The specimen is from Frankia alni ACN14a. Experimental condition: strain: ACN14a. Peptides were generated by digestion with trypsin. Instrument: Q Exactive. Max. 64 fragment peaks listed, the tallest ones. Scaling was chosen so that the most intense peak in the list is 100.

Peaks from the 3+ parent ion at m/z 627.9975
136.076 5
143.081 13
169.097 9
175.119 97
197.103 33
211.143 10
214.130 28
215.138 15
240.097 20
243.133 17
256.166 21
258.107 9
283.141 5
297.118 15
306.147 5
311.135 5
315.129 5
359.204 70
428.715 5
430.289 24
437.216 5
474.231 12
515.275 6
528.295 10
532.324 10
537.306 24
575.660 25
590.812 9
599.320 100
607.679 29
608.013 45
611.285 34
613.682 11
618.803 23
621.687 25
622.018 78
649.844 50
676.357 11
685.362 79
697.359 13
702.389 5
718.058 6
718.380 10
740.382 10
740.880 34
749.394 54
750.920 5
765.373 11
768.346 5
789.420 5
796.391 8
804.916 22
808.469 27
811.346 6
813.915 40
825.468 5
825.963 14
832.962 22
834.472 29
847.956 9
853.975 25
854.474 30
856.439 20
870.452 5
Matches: {"AALEQATPAGSATAPDVRR": "90%"}
PTMs: none
Theoretical neutral mass: 1880.9704 Da
Error: +0.1 ppm
Backbone bonds with an ion: 8 of 18
Source protein: DUF35 domain-containing protein (FRAAL3516, Q0RK01)
Location: 38-56
Organism: Frankia alni
Neutral mass: 1880.971 Da
Stretches of unproven order: Q5-A6, P8-A9, G10-D16, V17-R18
Labelled peaks:
175.119	y(1)
430.289	y(3)
515.275	y(10) 2+
599.320	y(12) 2+
649.844	y(13) 2+
749.394	y(15) 2+
813.915	y(16) 2+
870.452	y(17) 2+
143.081	b(2)
256.166	b(3)
590.812	y(12)-NH3 2+
676.357	y(14)-H2O 2+
740.382	y(15)-H2O 2+
740.880	y(15)-NH3 2+
804.916	y(16)-H2O 2+
765.373	b(8)-NH3
169.097	int(PA)
215.138	int(LE-CO)
240.097	int(EQ-H2O)
243.133	int(LE)
258.107	int(EQ)